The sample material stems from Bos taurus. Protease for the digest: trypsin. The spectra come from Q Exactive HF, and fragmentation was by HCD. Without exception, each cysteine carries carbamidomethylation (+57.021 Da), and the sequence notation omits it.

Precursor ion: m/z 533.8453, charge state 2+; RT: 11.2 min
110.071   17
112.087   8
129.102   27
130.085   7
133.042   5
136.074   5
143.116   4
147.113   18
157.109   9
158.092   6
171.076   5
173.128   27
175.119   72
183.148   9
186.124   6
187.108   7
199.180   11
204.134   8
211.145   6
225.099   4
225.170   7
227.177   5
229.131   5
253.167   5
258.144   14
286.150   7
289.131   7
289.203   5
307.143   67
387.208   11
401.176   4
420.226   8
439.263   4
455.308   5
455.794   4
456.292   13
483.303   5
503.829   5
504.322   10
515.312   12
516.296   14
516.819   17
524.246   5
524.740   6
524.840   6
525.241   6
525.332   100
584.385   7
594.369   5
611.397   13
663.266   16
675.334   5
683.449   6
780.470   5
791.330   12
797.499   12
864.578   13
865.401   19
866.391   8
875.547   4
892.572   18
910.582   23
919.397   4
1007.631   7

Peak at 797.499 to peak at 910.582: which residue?
The interval measures 113.083 and matches leucine or isoleucine (L/I), residue mass 113.084.

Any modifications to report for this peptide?
The answer is no.

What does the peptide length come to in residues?
Number of residues: 9.

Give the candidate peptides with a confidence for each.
{"RLNVKPLAR": 0.99}

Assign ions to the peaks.
112.087 immonium R-NH3, 157.109 y1-H2O, 158.092 y1-NH3, 175.119 y1, 229.131 y2-NH3, 253.167 b2-NH3, 439.263 y4-NH3, 455.308 a4, 455.794 y8(2+), 456.292 y4, 483.303 b4, 524.840 prec-H2O(2+), 525.332 prec-NH3(2+), 584.385 y5, 594.369 b5-NH3, 611.397 b5, 683.449 y6, 780.470 y7-NH3, 797.499 y7, 864.578 a8, 875.547 b8-NH3, 892.572 b8, 910.582 y8

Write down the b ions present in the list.
b4, b5 and b8.

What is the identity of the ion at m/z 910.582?
m/z: 910.582 | Ion: y8 | Description: the last 8 residues (LNVKPLAR), charge 1+

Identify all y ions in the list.
y1, y4, y5, y6, y7 and y8.